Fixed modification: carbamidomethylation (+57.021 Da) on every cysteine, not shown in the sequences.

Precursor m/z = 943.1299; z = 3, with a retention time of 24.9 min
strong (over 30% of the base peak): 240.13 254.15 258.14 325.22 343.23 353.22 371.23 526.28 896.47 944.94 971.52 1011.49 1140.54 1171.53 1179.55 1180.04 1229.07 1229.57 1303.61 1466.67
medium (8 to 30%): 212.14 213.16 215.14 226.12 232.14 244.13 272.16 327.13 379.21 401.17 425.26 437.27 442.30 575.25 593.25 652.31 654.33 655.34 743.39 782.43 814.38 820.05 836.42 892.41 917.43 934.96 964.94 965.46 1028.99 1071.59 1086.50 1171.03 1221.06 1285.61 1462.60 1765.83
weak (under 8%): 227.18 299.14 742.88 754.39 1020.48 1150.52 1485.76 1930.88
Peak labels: 258.14 is b3 | 1180.04 is y19^2+i | 1303.61 is y10 | 896.47 is y7 | 240.13 is b3-H2O | 1179.55 is y19^2 | 1466.67 is y11 | 1229.57 is y20^2+i | 353.22 is b4-H2O | 1011.49 is y8 | 1140.54 is y9 | 343.23 is a4 | 371.23 is b4 | 1171.53 is y19-NH3^2+i | 526.28 is y4 | 1229.07 is y20^2 | 654.33 is y5 | 1028.99 is y16^2 | 1171.03 is y19-NH3^2 | 1086.50 is y17^2 | 1765.83 is y14 | 215.14 is internal TL | 379.21 is y3 | 232.14 is y2 | 244.13 is internal DK | 782.43 is y6 | 964.94 is y15^2 | 652.31 is y10^2 | 327.13 is internal YY | 401.17 is internal VGED | 1285.61 is y21^2 | 213.16 is internal LV | 1020.48 is y16-NH3^2 | 754.39 is b14-NH3^2 | 299.14 is internal YY-CO
Rank 1: VGTLVGEDKYGNKYYEDNKQFFGR, high, 99%
Monoisotopic mass: 2826.3613 Da
Bond coverage: 17 of 23
Species: Homo sapiens
Neutral mass: 2826.368 Da
Residues the ladder does not order: V1-T3, G6-E7, G11-K13, G23-R24

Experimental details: The sample originates from Homo sapiens. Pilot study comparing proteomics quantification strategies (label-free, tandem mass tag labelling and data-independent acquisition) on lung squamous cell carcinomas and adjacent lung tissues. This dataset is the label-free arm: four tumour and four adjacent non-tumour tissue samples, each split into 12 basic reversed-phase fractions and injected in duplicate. The sample: material: lung tissue; clinical group: lung squamous cell carcinoma tumor; method: label-free LC-MS/MS, Q Exactive, basic reversed-phase fractionation; fraction: bRPLC fraction 11. Cleaved with trypsin. Fragmentation mode: HCD.